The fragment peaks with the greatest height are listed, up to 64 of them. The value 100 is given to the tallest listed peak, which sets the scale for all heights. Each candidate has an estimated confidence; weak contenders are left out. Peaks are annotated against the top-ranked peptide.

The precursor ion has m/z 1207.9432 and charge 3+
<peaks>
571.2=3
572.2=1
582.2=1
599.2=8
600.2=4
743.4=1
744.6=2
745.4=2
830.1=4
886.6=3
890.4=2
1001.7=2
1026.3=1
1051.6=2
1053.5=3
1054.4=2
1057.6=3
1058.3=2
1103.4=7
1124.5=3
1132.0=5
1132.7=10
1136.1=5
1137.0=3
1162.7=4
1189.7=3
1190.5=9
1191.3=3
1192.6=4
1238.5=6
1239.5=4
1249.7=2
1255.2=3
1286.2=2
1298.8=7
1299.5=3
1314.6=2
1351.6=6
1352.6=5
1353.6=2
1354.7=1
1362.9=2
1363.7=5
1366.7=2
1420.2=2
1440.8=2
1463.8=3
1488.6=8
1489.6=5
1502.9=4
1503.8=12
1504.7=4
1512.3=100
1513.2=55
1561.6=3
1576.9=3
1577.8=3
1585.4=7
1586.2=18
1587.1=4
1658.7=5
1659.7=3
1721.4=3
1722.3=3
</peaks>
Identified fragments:
- 890.4: y7
- 1053.5: y8
- 1124.5: y9
- 1238.5: y10
- 1351.6: y11
- 1488.6: y12
- 1658.7: y14
- 1255.2: y22^2+
- 1298.8: y23^2+
- 1420.2: y25^2+
- 1463.8: y26^2+
- 1512.3: y27^2+
- 1586.2: y28^2+
- 1132.7: y30^3+
- 599.2: b5
- 1026.3: b9
- 1136.1: b21^2+
- 1192.6: b22^2+
- 1721.4: b31^2+
- 1503.8: y27-NH3^2+
- 600.2: b5 iso1
- 1054.4: y8 iso1
- 1239.5: y10 iso1
- 1352.6: y11 iso1
- 1489.6: y12 iso1
- 1659.7: y14 iso1
Leading candidate: LNSHFPSNESSVSSFTEIGIHLNAYFLETSK[Label:2H(4)]R[Label:13C(6)] (firm)
Modifications: a SILAC label on K31 and a heavy SILAC label on R32; Theoretical neutral mass: 3620.8145 Da; Explained intensity: 58%; Bonds covered: 15 of 31; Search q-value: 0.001; Protein match: Interferon-induced GTP-binding protein Mx2 (MX2, P20592); Protein's organism: Homo sapiens; Precursor neutral mass: 3620.808 Da; Residues the ladder does not order: L1-N2, S3-H4, N8-E9, S11-I18, G19-I20, F26-K31

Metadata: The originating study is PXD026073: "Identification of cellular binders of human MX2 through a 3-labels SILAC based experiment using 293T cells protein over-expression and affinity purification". Sample: Homo sapiens. Sample conditions: strain: 293T; material: cell lysate; extract: streptavidin affinity purification. The protein sample was treated with trypsin for digestion. Which instrument? LTQ Orbitrap Velos. Low-resolution MS/MS; allow 0.5 m/z on fragment masses.